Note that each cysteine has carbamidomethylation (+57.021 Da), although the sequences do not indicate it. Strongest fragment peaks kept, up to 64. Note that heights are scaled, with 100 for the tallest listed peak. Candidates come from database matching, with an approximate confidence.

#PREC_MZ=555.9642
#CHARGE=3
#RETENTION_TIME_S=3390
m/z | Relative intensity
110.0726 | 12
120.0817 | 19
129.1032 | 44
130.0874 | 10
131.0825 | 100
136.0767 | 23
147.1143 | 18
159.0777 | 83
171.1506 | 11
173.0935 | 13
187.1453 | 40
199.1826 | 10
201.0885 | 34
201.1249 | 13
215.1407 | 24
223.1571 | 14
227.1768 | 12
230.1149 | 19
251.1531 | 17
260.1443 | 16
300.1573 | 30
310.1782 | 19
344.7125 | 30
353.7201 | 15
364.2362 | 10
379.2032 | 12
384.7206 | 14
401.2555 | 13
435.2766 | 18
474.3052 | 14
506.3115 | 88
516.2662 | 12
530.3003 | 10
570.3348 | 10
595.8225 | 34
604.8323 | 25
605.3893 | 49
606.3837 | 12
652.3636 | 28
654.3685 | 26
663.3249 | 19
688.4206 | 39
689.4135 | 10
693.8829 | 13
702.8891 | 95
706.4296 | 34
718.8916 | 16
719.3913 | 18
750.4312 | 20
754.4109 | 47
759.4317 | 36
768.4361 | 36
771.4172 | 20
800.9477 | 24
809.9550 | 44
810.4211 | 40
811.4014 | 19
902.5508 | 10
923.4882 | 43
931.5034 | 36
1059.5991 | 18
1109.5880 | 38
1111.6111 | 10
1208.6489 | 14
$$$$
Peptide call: SAAEVVSVLFFHTMK
Est. probability: 99%
Modified residues: none | Calculated monoisotopic mass: 1664.8596 Da | Intensity explained: 38% | Bonds covered: 10 of 14 | Protein match: Transketolase-like protein 2 (TKTL2, Q9H0I9) | Protein positions: 44-58 | Taxon: Homo sapiens
Fragment ions: 147.11 is y1 | 379.20 is y3 | 516.27 is y4 | 663.32 is y5 | 923.49 is y7 | 1109.59 is y9 | 1208.65 is y10 | 604.83 is y10++ | 654.37 is y11++ | 718.89 is y12++ | 754.41 is y13++ | 159.08 is b2 | 230.11 is b3 | 129.10 is y1-H2O | 130.09 is y1-NH3 | 260.14 is y2-H2O | 595.82 is y10-H2O++ | 131.08 is a2 | 300.16 is internal-AEV | 110.07 is imm(H) | 120.08 is imm(F) | 719.39 is y12++ isotope

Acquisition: Taxon: Homo sapiens. The fragmentation method was HCD.